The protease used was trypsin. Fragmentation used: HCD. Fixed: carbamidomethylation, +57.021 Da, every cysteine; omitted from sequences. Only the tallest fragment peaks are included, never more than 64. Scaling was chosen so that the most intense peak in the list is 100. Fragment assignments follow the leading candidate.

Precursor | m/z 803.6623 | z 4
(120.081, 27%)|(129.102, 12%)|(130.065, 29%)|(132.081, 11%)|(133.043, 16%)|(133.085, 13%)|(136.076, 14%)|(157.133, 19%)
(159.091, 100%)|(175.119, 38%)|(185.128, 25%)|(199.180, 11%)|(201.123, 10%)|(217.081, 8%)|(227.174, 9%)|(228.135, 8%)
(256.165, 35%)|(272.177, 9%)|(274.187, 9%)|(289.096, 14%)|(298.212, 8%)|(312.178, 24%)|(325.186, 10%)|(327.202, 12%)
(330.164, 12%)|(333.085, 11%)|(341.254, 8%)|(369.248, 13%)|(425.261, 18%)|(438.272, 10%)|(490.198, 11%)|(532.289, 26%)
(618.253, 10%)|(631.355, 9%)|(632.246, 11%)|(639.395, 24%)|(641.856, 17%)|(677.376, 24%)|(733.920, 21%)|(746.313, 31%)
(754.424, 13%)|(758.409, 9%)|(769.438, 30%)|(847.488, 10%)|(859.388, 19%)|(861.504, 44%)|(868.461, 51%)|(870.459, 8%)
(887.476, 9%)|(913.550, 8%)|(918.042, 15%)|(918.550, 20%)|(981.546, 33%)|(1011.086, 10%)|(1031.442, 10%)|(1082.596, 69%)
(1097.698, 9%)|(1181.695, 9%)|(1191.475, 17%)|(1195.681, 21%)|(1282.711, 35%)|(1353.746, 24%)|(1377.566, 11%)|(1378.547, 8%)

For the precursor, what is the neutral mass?
3210.620 Da, calculated as (m/z − 1.00728) × 4.

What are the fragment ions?
133.04,Imm-C(cam)
157.13,int(AL-CO)
159.09,Imm-W
175.12,y(1)
185.13,int(AL)
199.18,int(LL-CO)
201.12,int(SL)
217.08,b(2)
227.17,int(LL)
228.14,int(LN)
256.17,int(LAA)
289.10,int(CQ)
298.21,int(LLA)
312.18,y(2)
327.20,int(AAIA)
330.16,b(3)
333.09,int(GDC)
369.25,int(LLAA)
425.26,y(3)
490.20,b(4)
618.25,b(5)
639.40,y(5)
641.86,y(11)²⁺
677.38,y(12)²⁺
733.92,y(13)²⁺
746.31,b(7)
754.42,y(6)
769.44,y(14)²⁺
859.39,b(8)
861.50,y(16)²⁺
868.46,y(7)
918.04,y(17)²⁺
918.55,y(17)²⁺ M+1
981.55,y(8)
1011.09,y(18)²⁺
1031.44,b(10)
1082.60,y(9)
1191.48,b(11)
1195.68,y(10)
1282.71,y(11)
1353.75,y(12)
1377.57,b(12)

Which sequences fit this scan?
TDICQGALGDCWLLAAIASLTLNDTLLHR
Certainty: 0.99

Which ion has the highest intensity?
m/z 159.091 is labelled Imm-W, which refers to the immonium ion of tryptophan.

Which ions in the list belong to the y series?
y1, y2, y3, y5, y6, y7, y8, y9, y10, y11, y12, y13, y14, y16, y17 and y18.